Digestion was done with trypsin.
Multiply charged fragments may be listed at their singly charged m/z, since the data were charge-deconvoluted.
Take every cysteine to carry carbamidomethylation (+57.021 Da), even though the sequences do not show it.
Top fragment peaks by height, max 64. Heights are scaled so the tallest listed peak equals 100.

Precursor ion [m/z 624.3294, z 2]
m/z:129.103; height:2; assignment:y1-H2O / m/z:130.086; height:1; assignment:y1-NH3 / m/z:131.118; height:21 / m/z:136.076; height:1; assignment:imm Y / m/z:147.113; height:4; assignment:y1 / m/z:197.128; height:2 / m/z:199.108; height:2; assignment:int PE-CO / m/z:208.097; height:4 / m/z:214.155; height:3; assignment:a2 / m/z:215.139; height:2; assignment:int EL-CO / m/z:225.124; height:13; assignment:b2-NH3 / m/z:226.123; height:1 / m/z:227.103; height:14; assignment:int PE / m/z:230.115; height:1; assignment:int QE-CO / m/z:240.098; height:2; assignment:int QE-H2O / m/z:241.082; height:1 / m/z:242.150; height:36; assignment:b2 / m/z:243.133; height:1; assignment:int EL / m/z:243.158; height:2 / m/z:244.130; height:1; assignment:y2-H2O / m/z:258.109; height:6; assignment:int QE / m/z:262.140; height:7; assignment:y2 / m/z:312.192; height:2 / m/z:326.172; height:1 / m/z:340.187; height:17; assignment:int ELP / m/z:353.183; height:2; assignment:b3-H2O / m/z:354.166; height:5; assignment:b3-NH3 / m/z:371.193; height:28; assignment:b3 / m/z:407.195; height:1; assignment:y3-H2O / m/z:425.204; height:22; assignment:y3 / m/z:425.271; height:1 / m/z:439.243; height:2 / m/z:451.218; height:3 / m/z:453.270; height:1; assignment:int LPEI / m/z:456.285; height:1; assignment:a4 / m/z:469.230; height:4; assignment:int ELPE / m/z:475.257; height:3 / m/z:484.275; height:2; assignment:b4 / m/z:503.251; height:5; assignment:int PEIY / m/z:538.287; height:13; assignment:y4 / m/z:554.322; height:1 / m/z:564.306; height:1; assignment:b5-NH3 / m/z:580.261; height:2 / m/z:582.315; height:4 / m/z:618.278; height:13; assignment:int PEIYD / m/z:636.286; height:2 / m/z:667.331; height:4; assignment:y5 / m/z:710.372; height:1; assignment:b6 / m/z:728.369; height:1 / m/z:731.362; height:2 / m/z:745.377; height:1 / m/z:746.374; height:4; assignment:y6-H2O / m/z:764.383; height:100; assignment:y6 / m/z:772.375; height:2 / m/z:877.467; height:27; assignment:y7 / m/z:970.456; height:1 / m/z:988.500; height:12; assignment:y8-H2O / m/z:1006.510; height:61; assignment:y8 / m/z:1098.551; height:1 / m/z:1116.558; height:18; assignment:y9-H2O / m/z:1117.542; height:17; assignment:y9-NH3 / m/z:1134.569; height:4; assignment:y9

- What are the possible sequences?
  LQELPEIYDK (prob. 99%)

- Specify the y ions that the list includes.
  y1, y2, y3, y4, y5, y6, y7, y8 and y9.

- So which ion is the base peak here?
  The peak at m/z 764.383 belongs to y6, i.e. the last 6 residues (PEIYDK), charge 1+.